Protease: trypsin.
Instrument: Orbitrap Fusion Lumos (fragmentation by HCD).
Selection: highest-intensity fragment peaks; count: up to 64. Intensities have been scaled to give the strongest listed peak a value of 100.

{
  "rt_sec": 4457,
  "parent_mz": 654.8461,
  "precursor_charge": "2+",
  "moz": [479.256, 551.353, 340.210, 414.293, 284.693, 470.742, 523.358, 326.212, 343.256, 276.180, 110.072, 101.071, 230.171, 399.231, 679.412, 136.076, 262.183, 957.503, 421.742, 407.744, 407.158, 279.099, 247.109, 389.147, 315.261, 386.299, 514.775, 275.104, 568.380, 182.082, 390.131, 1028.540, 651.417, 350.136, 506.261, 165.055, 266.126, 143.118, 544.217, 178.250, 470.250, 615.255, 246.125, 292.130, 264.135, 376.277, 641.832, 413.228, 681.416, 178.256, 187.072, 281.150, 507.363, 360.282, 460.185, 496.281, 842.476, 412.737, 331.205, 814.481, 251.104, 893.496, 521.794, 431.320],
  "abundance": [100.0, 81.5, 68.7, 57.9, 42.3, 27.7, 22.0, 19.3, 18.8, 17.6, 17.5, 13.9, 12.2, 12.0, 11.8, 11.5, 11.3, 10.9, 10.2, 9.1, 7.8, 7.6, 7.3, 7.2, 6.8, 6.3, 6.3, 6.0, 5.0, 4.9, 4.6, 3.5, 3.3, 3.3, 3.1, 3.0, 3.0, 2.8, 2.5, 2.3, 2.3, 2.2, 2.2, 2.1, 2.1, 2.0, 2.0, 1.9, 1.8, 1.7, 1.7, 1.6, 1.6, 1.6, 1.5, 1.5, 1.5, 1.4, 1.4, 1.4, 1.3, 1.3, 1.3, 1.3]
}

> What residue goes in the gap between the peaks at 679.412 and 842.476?
The two peaks differ by 163.064; this matches tyrosine (Y), residue mass 163.063.

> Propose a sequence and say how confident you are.
(+229.16)-LAHQYDAVY (99%)

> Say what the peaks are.
imm. Q = 101.07, imm. H = 110.07, imm. Y = 136.08, y1 = 182.08, int(DA) = 187.07, intact tag = 230.17, int(YD-CO) = 251.10, int(QY-CO) = 264.14, int(HQ) = 266.13, int(YD) = 279.10, y2 = 281.15, int(QY) = 292.13, a1 = 315.26, b4-H2O^2 = 331.21, b4^2 = 340.21, b1 = 343.26, int(YDA) = 350.14, a2 = 386.30, int(QYD) = 407.16, b5-H2O^2 = 412.74, b5-NH3^2 = 413.23, b2 = 414.29, b5^2 = 421.74, b6-H2O^2 = 470.25, b6-NH3^2 = 470.74, b6^2 = 479.26, b7-NH3^2 = 506.26, b7^2 = 514.78, a3 = 523.36, int(HQYD) = 544.22, b3 = 551.35, a4 = 651.42, b4 = 679.41, a5 = 814.48, b5 = 842.48, b6 = 957.50, b7 = 1028.54